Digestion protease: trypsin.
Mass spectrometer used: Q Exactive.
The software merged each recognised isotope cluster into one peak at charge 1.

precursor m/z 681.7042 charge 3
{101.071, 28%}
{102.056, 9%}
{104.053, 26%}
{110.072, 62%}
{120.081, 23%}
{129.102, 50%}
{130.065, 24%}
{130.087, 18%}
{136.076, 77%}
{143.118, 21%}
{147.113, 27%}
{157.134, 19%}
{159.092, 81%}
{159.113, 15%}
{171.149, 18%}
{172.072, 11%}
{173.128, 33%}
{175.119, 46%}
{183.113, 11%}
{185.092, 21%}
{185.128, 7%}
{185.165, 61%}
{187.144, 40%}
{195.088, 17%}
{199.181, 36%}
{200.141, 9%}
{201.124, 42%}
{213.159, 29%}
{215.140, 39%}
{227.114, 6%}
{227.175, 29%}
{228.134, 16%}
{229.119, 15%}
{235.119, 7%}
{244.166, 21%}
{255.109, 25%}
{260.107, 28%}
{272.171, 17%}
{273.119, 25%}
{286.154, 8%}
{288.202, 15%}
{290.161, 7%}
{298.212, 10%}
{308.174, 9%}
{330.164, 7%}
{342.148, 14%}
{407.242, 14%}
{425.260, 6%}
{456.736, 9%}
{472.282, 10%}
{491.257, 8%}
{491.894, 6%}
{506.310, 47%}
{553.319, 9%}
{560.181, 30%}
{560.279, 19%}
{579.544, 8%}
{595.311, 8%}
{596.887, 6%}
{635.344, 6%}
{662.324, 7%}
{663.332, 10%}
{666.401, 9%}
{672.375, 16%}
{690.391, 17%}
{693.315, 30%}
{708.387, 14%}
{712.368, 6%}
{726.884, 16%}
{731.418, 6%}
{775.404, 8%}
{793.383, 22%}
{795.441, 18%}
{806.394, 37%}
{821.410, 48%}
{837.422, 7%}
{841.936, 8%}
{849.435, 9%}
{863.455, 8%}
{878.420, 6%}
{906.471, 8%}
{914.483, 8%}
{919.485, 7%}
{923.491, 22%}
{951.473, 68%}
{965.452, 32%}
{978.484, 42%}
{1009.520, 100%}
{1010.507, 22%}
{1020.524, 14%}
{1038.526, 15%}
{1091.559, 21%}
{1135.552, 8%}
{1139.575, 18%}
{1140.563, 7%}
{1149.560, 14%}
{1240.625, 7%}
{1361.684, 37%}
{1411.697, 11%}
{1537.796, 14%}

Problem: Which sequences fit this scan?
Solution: HGLVVPSITTDQELQHLR
Confidence: secure

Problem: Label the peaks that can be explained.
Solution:
mz,ion
101.07,immonium Q
102.06,immonium E
110.07,immonium H
175.12,y1
195.09,b2
288.20,y2
290.16,b3-H2O
308.17,b3
407.24,b4
425.26,y3
506.31,b5
553.32,y4
666.40,y5
672.38,b7-H2O
690.39,b7
712.37,y12-NH3++
795.44,y6
906.47,y7-NH3
923.49,y7
1020.52,y8-H2O
1038.53,y8
1139.58,y9
1240.63,y10
1537.80,y13

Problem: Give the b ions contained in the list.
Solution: b2, b3, b4, b5 and b7.

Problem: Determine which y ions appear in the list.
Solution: y1, y2, y3, y4, y5, y6, y7, y8, y9, y10 and y13.

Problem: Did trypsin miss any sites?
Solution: Zero missed sites.

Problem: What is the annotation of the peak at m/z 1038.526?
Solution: What appears at m/z 1038.526 is y8, namely the last 8 residues (DQELQHLR), charge 1+.